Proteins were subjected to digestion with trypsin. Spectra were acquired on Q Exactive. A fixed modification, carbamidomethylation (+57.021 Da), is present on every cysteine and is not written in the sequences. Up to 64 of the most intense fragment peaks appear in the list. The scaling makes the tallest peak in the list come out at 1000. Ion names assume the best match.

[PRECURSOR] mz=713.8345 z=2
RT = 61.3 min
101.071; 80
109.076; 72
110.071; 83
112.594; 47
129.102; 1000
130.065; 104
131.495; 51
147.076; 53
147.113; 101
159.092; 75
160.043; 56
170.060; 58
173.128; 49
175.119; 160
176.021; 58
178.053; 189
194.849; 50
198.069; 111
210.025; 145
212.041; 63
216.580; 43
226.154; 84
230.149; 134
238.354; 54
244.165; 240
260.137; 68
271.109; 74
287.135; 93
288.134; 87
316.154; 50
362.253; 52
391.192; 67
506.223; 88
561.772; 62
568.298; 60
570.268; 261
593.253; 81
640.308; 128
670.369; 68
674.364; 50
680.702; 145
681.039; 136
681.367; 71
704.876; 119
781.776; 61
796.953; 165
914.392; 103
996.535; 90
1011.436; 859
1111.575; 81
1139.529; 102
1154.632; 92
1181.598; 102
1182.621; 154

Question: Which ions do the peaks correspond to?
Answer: y9 1011.436 | y10++ 570.268 | y1 175.119 | y8 914.392 | y10 1139.529 | y2-NH3 287.135 | y4 506.223 | b2 288.134 | y5 593.253 | imm(W) 159.092 | a2 260.137 | y3 391.192

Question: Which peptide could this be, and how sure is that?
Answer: WTKPSSFSDSER - 0.99

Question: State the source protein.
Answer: LEM domain-containing protein 2 (LEMD2, Q8NC56, Homo sapiens), residues 492 to 503 (other genes whose proteins hold it: 1).

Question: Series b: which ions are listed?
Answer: b2.

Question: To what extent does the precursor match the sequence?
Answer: The calculated value is m/z 713.8335, and the resulting error is +1.4 ppm.

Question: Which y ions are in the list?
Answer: y1, y3, y4, y5, y8, y9 and y10.